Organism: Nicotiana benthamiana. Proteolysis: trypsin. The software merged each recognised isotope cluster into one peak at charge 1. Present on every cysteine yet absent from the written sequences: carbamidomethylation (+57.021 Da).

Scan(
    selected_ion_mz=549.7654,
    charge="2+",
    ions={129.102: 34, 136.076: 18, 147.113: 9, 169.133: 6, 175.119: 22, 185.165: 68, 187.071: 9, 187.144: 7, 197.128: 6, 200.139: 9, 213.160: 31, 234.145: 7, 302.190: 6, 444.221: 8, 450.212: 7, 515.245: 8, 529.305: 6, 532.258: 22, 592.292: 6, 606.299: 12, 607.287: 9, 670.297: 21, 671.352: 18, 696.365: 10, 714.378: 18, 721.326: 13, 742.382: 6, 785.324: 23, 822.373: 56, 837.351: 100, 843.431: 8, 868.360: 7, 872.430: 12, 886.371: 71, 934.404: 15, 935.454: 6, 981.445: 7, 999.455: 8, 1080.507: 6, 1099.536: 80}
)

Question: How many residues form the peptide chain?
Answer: It contains 9 residues.

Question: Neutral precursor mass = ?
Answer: In daltons, 1097.516, from (m/z − 1.00728) × 2.

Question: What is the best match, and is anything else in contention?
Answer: VLTN[Deamidated]GYQM[Oxidation]R, probability 0.99

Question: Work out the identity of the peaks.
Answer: immonium Y = 136.076, y1 = 175.119, a2 = 185.165, b2 = 213.160, y3 = 450.212, y5-CH4SO = 606.299, y5 = 670.297, y6-CH4SO = 721.326, y6 = 785.324, y7-CH4SO = 822.373, y7-H2O = 868.360, y7 = 886.371, y8-CH4SO = 935.454, y8-H2O = 981.445, y8 = 999.455

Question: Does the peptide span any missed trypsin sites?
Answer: Missed cleavages: none.

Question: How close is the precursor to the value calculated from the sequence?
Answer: Error -1.2 ppm vs. calculated m/z 549.7660.

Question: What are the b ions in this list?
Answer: b2.

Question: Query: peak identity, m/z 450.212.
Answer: mz=450.212; ion=y3; description=the last 3 residues (QMR), charge 1+